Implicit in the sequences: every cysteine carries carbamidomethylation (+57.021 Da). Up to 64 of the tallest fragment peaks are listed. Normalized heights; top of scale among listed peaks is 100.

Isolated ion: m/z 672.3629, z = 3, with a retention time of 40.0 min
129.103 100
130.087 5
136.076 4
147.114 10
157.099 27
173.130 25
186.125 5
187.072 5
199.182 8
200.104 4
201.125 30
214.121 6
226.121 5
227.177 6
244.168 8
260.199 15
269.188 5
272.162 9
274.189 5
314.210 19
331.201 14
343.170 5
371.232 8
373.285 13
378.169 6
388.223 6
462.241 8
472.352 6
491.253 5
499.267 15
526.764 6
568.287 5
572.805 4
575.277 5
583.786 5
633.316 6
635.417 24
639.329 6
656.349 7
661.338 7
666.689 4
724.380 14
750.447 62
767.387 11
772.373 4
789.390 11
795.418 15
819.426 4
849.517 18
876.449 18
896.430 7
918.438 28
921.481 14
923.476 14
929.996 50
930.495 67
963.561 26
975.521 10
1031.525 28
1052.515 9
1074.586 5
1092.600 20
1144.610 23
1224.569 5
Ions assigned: 147.114 [y1 +K], 260.199 [y2 +L], 373.285 [y3 +I], 472.352 [y4 +V], 635.417 [y5 +Y], 750.447 [y6 +D], 849.517 [y7 +V], 963.561 [y8 +N], 1092.600 [y9 +E], 929.996 [y16(2+)], 157.099 [b2 +GV], 214.121 [b3 +G], 499.267 [b5 +ER], 724.380 [b7 +PQ], 795.418 [b8 +A], 923.476 [b9 +Q], 462.241 [b9(2+)], 1052.515 [b10 +E], 526.764 [b10(2+)], 583.786 [b11(2+) +N], 633.316 [b12(2+) +V], 772.373 [b14(2+) +DY], 130.087 [y1-17], 1074.586 [y9-18], 921.481 [y16-17(2+)], 575.277 [b11-17(2+)], 129.103 [a2], 186.125 [a3], 666.689 [prec-17(3+)], 187.072 [int. GE], 199.182 [int. IL-28], 200.104 [int. QA], 226.121 [int. PQ], 227.177 [int. IL], 378.169 [int. VDY], 491.253 [int. DYVI], 136.076 [imm. Y], 930.495 [y16(2+) iso1]
Match: GVGERPQAQENVDYVILK, 99%
Calculated mass: 2014.0484 Da; Precursor mass error: +9.2 ppm; Protein: B-cell receptor CD22 (CD22, P20273); Observed mass: 2014.067 Da; Order taken from the database: G1-V2, E4-R5, P6-Q7

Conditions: The sample under study is from Homo sapiens. Acquired with HCD fragmentation.